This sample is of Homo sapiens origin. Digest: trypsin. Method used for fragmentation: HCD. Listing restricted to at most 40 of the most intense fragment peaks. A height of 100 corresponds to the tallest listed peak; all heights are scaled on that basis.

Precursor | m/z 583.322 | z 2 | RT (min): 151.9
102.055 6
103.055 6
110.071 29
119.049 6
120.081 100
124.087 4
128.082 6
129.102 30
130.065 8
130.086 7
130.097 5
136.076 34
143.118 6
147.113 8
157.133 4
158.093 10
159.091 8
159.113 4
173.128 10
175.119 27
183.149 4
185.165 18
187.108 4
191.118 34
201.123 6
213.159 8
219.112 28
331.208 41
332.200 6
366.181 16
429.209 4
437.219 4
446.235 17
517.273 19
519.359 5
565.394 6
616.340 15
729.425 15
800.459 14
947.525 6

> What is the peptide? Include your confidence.
AFFALVAN(deam)GVR
Reliability: confident, 99%

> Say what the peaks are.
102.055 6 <?>
103.055 6 <?>
110.071 29 <?>
119.049 6 <?>
120.081 100 <F immonium>
124.087 4 <?>
128.082 6 <?>
129.102 30 <?>
130.065 8 <?>
130.086 7 <?>
130.097 5 <?>
136.076 34 <?>
143.118 6 <?>
147.113 8 <?>
157.133 4 <?>
158.093 10 <y1-NH3>
159.091 8 <?>
159.113 4 <?>
173.128 10 <?>
175.119 27 <y1>
183.149 4 <?>
185.165 18 <int LV-CO>
187.108 4 <?>
191.118 34 <a2>
201.123 6 <?>
213.159 8 <int LV>
219.112 28 <b2>
331.208 41 <y3>
332.200 6 <?>
366.181 16 <b3>
429.209 4 <y4-NH3>
437.219 4 <b4>
446.235 17 <y4>
517.273 19 <y5>
519.359 5 <?>
565.394 6 <?>
616.340 15 <y6>
729.425 15 <y7>
800.459 14 <y8>
947.525 6 <y9>

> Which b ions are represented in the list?
b2, b3 and b4.